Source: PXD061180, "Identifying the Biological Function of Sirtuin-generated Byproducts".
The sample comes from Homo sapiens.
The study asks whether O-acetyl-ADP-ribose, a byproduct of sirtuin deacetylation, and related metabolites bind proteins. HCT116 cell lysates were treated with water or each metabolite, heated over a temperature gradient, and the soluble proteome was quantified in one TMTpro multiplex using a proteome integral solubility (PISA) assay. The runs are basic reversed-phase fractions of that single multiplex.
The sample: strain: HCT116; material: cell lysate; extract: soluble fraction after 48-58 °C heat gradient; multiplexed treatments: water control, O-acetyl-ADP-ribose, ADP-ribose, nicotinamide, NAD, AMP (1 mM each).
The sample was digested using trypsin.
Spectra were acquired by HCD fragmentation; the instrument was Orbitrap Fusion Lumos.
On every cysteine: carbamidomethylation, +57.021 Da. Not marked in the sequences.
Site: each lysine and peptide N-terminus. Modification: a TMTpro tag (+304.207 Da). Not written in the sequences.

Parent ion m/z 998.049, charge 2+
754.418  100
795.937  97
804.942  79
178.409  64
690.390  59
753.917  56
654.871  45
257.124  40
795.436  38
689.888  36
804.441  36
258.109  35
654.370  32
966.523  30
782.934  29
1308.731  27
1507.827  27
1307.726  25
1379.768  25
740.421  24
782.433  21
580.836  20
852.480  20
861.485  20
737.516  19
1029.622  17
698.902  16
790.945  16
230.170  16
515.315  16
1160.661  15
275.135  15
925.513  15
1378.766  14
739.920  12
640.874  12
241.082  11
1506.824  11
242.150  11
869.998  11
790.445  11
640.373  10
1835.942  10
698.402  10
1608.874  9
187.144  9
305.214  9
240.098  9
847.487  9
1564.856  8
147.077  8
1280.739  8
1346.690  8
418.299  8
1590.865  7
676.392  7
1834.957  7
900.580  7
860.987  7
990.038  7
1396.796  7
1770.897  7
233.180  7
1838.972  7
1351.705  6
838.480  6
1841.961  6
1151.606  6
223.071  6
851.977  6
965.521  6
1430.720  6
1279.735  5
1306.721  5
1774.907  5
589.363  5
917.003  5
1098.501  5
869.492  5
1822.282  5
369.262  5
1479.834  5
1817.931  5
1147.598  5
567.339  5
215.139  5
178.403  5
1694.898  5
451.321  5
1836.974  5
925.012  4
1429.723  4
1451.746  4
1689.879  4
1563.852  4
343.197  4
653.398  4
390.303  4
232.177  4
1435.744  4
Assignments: 147.077 y1 +Q | 275.135 y2 +Q | 737.516 b1 +K | 900.580 b2 +Y | 1029.622 b3 +E | 1160.661 b4 +M | 1307.726 b5 +F | 654.370 b5²⁺ | 1378.766 b6 +A | 689.888 b6²⁺ | 1506.824 b7 +Q | 753.917 b7²⁺ | 804.441 b8²⁺ +T | 860.987 b9²⁺ +L | 925.012 b10²⁺ +Q | 257.124 y2-H2O | 258.109 y2-NH3 | 795.436 b8-H2O²⁺ | 851.977 b9-H2O²⁺ | 1279.735 a5 | 343.197 internal QTL | 305.214 tag ion | 654.871 b5²⁺ iso1 | 690.390 b6²⁺ iso1 | 754.418 b7²⁺ iso1 | 1280.739 a5 iso1 | 1308.731 b5 iso1
Top candidate: KYEMFAQTLQQ [99%]
Modifications: only the fixed ones
Monoisotopic mass: 1994.0792 Da
Share of listed intensity explained: 43%
Bonds covered: 10 of 10
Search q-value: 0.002
From protein: Transitional endoplasmic reticulum ATPase (VCP, P55072)
Species: Homo sapiens
Precursor neutral mass: 1994.083 Da
Termini: one end was not made by the enzyme
Order taken from the database: none